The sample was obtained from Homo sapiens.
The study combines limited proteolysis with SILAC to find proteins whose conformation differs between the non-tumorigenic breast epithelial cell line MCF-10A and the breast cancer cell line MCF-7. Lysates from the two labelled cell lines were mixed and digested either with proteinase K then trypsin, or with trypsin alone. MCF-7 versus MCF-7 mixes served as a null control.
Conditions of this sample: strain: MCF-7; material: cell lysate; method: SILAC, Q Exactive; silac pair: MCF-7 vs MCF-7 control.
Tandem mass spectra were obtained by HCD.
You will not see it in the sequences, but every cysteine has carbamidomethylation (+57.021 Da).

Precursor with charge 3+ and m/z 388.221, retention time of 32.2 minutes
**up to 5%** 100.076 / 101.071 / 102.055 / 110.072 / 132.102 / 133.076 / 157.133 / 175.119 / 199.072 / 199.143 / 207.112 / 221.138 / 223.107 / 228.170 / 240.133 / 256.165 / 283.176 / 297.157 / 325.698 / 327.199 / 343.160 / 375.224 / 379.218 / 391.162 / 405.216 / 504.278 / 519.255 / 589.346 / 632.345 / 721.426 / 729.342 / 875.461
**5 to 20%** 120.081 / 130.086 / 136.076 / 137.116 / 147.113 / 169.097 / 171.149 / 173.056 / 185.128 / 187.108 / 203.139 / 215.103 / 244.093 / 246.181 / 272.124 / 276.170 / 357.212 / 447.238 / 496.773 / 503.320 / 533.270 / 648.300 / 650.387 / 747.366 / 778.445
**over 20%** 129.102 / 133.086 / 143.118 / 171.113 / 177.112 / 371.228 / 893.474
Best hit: AVVDGAFKEVK
Est. probability: 0.99
Next best: none
Modified residues: none; Explained intensity: 65%; Backbone bonds with an ion: 9 of 10; From protein: Peroxiredoxin-2 (PRDX2, P32119); Residues: 19-29; Taxon: Homo sapiens; Neutral mass: 1161.641 Da
Ion assignments:
102.055 → imm E
120.081 → imm F
129.102 → y1-H2O
130.086 → y1-NH3
143.118 → a2
147.113 → y1
171.113 → b2
171.149 → int VV-CO
173.056 → int DG
187.108 → int VD-CO
199.143 → int VV
215.103 → int VD
228.170 → y2-H2O
244.093 → int DGA
246.181 → y2
272.124 → int VDG
276.170 → int FK
325.698 → y5²⁺
343.160 → int VDGA
357.212 → y3-H2O
375.224 → y3
391.162 → int DGAF
405.216 → int FKE
447.238 → y8²⁺
496.773 → y9²⁺
503.320 → y4
504.278 → int FKEV
650.387 → y5
721.426 → y6
778.445 → y7
875.461 → y8-H2O
893.474 → y8